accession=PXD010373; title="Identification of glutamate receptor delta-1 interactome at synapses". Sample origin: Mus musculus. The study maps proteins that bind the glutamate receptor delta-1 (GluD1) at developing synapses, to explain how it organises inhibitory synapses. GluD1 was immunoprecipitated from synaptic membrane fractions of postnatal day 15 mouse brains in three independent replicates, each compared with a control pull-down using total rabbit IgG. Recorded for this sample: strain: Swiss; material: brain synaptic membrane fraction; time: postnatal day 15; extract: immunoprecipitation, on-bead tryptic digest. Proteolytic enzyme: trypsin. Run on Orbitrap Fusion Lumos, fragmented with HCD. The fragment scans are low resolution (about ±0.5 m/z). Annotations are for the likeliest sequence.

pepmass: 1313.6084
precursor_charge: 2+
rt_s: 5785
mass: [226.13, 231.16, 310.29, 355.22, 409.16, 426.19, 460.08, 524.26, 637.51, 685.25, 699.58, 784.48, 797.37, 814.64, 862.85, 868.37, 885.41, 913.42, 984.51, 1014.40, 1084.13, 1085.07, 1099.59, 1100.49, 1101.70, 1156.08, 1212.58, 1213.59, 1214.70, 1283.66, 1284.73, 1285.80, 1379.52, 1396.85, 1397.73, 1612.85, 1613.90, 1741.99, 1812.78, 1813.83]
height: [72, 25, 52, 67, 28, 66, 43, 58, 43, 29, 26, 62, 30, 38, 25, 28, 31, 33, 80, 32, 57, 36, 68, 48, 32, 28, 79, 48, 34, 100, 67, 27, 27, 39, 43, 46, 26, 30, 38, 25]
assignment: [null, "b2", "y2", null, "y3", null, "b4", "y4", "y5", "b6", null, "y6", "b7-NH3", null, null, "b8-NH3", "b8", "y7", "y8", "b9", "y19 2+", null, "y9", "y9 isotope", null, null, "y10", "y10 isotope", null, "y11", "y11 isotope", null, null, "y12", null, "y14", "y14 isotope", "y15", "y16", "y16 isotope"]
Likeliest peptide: TENDPQEAESELALDAEFLDVYK
Chance of being right: 99%
Formula: C114H172N26O45 | Error: +2.0 ppm | Intensity explained: 70% | Bonds covered: 17 of 22 | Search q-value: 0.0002 | Observed mass: 2625.202 Da | Order not fixed by the main ion series: T1-E2, N3-D4, P5-Q6, S10-E11, Y22-K23